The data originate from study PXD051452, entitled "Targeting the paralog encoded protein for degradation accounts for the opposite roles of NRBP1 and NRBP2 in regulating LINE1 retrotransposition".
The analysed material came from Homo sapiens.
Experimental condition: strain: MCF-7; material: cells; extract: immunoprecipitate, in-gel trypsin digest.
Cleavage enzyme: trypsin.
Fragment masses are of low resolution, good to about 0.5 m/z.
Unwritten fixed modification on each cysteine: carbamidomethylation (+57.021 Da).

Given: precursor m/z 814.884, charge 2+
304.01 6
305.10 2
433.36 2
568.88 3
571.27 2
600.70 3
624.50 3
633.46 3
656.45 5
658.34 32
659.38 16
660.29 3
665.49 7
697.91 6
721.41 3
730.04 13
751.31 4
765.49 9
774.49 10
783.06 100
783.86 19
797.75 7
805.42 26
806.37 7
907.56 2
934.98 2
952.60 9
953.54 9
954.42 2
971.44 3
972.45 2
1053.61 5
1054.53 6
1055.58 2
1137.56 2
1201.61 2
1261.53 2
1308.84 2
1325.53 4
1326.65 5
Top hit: VAEEM[Oxidation]TFFPKEER - almost certain
Explained intensity: 43%
Bond coverage: 9 of 12
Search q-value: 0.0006
Taxon: Homo sapiens
Identified fragments: 304.01 -> y2+, 600.70 -> y9++, 656.45 -> y10-H2O++, 658.34 -> y5+, 659.38 -> y5+ M+1, 665.49 -> y10++, 730.04 -> y11++, 765.49 -> y12++, 805.42 -> y6+, 952.60 -> y7+, 953.54 -> b8-H2O+, 954.42 -> b8-H2O+ M+1, 971.44 -> b8+, 972.45 -> b8+ M+1, 1053.61 -> y8+, 1325.53 -> b11+